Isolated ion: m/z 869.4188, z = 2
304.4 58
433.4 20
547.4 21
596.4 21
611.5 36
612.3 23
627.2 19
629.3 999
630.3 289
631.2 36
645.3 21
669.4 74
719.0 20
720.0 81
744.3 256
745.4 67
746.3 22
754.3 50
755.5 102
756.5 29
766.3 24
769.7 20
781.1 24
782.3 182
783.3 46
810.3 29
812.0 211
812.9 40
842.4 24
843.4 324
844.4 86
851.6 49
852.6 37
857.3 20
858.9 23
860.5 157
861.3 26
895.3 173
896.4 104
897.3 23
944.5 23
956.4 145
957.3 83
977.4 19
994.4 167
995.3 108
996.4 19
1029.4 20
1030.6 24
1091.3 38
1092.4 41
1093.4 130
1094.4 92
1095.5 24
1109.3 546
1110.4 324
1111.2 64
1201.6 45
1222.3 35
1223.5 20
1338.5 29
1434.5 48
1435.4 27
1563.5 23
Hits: {"DLATDEHIVDPVEER": 0.99}
Elemental formula: C73H116N20O29
Monoisotopic mass: 1736.8217 Da
Bond coverage: 11 of 14
From protein: Moesin/ezrin/radixin homolog 1 (BEMITA_LOCUS6657, A0A9P0CD38)
Organism: Bemisia tabaci
Measured neutral mass: 1736.823 Da
Order not shown by the fragments: D5-E6, P11-E13
Fragment annotation:
304.4 58 unassigned
433.4 20 unassigned
547.4 21 y9++
596.4 21 unassigned
611.5 36 unassigned
612.3 23 unassigned
627.2 19 b6-H2O
629.3 999 y5
630.3 289 y5 13C
631.2 36 unassigned
645.3 21 b6
669.4 74 y11++
719.0 20 unassigned
720.0 81 y12++
744.3 256 y6
745.4 67 y6 13C
746.3 22 unassigned
754.3 50 a7
755.5 102 y13++
756.5 29 unassigned
766.3 24 unassigned
769.7 20 unassigned
781.1 24 unassigned
782.3 182 b7
783.3 46 b7 13C
810.3 29 unassigned
812.0 211 y14++
812.9 40 unassigned
842.4 24 unassigned
843.4 324 y7
844.4 86 y7 13C
851.6 49 unassigned
852.6 37 unassigned
857.3 20 unassigned
858.9 23 unassigned
860.5 157 prec-H2O++
861.3 26 unassigned
895.3 173 b8
896.4 104 b8 13C
897.3 23 unassigned
944.5 23 unassigned
956.4 145 y8
957.3 83 y8 13C
977.4 19 unassigned
994.4 167 b9
995.3 108 b9 13C
996.4 19 unassigned
1029.4 20 unassigned
1030.6 24 unassigned
1091.3 38 unassigned
1092.4 41 unassigned
1093.4 130 y9
1094.4 92 y9 13C
1095.5 24 unassigned
1109.3 546 b10
1110.4 324 b10 13C
1111.2 64 unassigned
1201.6 45 unassigned
1222.3 35 unassigned
1223.5 20 unassigned
1338.5 29 unassigned
1434.5 48 b13
1435.4 27 b13 13C
1563.5 23 b14

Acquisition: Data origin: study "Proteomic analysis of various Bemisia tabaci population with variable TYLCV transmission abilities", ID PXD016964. Source species: Bemisia tabaci. Proteins were digested with trypsin. Instrument: LTQ Orbitrap Velos. MS2 resolution: low (0.5 m/z tolerance).